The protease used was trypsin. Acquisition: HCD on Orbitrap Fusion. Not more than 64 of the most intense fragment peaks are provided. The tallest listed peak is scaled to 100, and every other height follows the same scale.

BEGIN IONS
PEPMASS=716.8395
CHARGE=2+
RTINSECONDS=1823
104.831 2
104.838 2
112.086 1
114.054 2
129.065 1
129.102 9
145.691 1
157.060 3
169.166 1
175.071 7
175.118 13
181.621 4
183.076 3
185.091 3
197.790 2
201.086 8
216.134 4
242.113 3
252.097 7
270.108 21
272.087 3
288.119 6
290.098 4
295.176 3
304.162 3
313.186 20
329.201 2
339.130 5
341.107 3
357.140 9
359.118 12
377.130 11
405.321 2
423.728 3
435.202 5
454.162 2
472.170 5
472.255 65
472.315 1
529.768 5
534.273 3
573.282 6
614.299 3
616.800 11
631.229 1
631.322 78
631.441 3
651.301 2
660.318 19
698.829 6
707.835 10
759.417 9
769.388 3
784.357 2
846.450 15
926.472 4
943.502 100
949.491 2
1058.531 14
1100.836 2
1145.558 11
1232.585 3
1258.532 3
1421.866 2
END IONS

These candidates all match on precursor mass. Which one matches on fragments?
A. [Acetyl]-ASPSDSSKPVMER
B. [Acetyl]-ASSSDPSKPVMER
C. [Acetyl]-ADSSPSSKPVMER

B fits best. The counts of b and y ions that match are 13 for A, 20 for B and 10 for C.

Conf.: near certain, 99%
Interpreted peaks:
943.50	y8
631.32	y5
472.26	y8++
270.11	b3-H2O
313.19	int(PSK)
660.32	y12++
846.45	y7
1058.53	y9
175.12	y1
1145.56	y10
616.80	y11++
377.13	int(SSSD)
707.84	prec-H2O++
357.14	b4-H2O
759.42	y6
201.09	b2
175.07	int(SS)
573.28	y10++
288.12	b3
529.77	y9++
472.17	b5-H2O
435.20	y3
216.13	int(SK)
290.10	int(SSD)
926.47	y8-NH3
183.08	b2-H2O
185.09	int(PS)
614.30	y5-NH3
1232.59	y11
534.27	y4
157.06	int(SS-H2O)
304.16	y2
423.73	y7++
272.09	int(SSD-H2O)
295.18	int(PSK-H2O)
114.05	b1
784.36	b8-H2O
112.09	imm(R-NH3)